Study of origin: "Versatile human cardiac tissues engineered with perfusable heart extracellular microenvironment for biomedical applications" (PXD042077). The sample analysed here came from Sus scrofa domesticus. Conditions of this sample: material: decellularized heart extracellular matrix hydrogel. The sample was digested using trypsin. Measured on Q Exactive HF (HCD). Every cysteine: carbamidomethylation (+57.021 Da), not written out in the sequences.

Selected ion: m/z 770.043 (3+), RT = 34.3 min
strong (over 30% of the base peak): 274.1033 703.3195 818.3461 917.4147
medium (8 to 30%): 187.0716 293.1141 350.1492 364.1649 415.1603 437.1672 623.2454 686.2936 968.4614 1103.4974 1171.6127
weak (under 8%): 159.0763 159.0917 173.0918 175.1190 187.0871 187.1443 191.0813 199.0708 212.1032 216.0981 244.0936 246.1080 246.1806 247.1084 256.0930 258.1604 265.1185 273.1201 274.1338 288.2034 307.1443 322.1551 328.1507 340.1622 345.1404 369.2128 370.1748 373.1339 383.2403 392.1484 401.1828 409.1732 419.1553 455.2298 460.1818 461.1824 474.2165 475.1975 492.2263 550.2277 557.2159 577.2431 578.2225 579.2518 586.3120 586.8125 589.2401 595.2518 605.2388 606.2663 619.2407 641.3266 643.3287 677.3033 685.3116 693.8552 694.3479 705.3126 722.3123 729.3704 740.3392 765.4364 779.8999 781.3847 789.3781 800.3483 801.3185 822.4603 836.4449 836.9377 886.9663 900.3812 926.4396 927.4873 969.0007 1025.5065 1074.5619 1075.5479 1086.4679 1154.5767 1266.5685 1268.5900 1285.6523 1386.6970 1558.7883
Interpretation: DAGEYTITATNPFGTKEEHVK
Match probability: 99%
Alternatives: nothing close
PTMs: none
Elemental formula: C101H154N26O36
Backbone bonds with an ion: 15 of 20
Precursor neutral mass: 2307.107 Da
Labelled peaks: 246.1806: y2, 383.2403: y3, 641.3266: y5, 927.4873: y8, 1074.5619: y9, 1171.6127: y10, 586.3120: y10²⁺, 1285.6523: y11, 643.3287: y11²⁺, 1386.6970: y12, 693.8552: y12²⁺, 729.3704: y13²⁺, 1558.7883: y14, 779.8999: y14²⁺, 836.4449: y15²⁺, 886.9663: y16²⁺, 187.0716: b2, 244.0936: b3, 373.1339: b4, 1154.5767: y10-NH3, 619.2407: b6-H2O, 159.0763: a2, 216.0981: a3, 345.1404: a4, 586.8125: y10²⁺+i